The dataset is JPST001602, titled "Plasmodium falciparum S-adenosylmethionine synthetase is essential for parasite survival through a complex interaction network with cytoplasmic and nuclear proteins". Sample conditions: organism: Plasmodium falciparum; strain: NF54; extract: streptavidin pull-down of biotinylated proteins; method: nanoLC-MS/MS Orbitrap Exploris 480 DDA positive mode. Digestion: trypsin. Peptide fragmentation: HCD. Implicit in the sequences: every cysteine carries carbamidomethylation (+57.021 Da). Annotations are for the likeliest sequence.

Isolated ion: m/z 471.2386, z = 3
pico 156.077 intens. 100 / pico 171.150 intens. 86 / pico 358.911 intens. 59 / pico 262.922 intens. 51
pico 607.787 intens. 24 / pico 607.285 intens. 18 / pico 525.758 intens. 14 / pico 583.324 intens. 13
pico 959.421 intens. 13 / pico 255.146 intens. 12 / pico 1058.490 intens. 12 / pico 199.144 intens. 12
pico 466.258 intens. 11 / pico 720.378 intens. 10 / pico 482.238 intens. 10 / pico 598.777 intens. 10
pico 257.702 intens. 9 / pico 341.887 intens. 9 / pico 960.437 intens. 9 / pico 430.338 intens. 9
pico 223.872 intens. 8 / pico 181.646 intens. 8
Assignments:
y1 +H	156.077
y2 +V	255.146
y5 +SIQ	583.324
y6 +H	720.378
y8^2 +DQ	482.238
y9^2 +S	525.758
y10^2 +Y	607.285
b2 +VV	199.144
y10-17^2	598.777
a2	171.150
y10^2 13C	607.787
Best match: VVYSDQHSIQVH
Match probability: 99%
Formula: C62H94N18O20; Monoisotopic mass: 1410.6892 Da; Intensity explained: 61%; Backbone bonds with an ion: 7 of 11; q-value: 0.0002; Cleavage: one end was not made by the enzyme